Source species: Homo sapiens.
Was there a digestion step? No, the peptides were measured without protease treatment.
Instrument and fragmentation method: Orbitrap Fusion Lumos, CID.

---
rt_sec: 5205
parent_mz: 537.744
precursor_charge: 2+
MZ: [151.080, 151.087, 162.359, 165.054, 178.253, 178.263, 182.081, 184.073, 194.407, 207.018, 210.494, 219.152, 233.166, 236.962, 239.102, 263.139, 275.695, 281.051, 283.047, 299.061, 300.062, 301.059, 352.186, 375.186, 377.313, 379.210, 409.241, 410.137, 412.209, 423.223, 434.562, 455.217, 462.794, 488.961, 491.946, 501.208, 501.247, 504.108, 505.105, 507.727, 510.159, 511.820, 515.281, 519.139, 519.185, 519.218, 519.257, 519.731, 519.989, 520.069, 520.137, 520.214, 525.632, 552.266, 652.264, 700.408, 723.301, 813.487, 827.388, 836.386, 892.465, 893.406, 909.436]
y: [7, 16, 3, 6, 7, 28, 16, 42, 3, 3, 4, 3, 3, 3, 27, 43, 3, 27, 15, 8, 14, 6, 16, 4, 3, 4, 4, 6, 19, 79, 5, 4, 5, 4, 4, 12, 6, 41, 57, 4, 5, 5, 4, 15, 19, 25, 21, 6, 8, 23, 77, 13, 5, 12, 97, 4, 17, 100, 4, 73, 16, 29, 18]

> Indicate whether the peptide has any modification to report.
Modified: yes (oxidation on M2).

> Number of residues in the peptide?
Peptide length = 9 residues.

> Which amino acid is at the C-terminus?
Residue: tyrosine (Y).

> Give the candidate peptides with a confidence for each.
DM(ox)FLEALGY (prob. 99%)

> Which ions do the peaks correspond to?
182.081 -> y1, 239.102 -> y2, 352.186 -> y3, 410.137 -> b3, 423.223 -> y4, 552.266 -> y5, 652.264 -> b5, 723.301 -> b6, 836.386 -> b7, 893.406 -> b8

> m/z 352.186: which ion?
The peak at m/z 352.186 belongs to y3, i.e. the last 3 residues (LGY), charge 1+.

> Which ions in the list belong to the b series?
b3, b5, b6, b7 and b8.